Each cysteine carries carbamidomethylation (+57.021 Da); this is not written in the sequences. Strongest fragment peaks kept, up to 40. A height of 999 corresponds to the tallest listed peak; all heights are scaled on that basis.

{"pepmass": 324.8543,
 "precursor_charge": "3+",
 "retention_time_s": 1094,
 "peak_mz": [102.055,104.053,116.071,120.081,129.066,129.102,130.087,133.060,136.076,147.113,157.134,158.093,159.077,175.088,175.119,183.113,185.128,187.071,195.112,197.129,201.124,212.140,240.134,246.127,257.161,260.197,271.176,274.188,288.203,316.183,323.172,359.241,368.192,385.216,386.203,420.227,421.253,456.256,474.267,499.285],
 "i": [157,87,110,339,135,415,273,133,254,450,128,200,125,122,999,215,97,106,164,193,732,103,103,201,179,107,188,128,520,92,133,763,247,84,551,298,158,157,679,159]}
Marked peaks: y1 (175.119), y2 (288.203), y3 (359.241), y4 (474.267), b3 (257.161), b4 (386.203), b5 (499.285), y1-NH3 (158.093), y2-NH3 (271.176), y4-H2O (456.256), y7-H2O++ (385.216), b3-NH3 (240.134), b3-H2O++ (120.081), b4-H2O (368.192), int GA (129.066), int AL-CO (157.134), int DA-CO (159.077), int AL (185.128), int DA (187.071), imm E (102.055)
Possible peptides:
  KGAEIDALR - 0.99
Modifications: none
Precursor mass error: +1.1 ppm
Cleavages seen: 6 of 8
Order not fixed by the main ion series: K1-A3

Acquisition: The digesting enzyme was trypsin. Acquired on Q Exactive HF with HCD.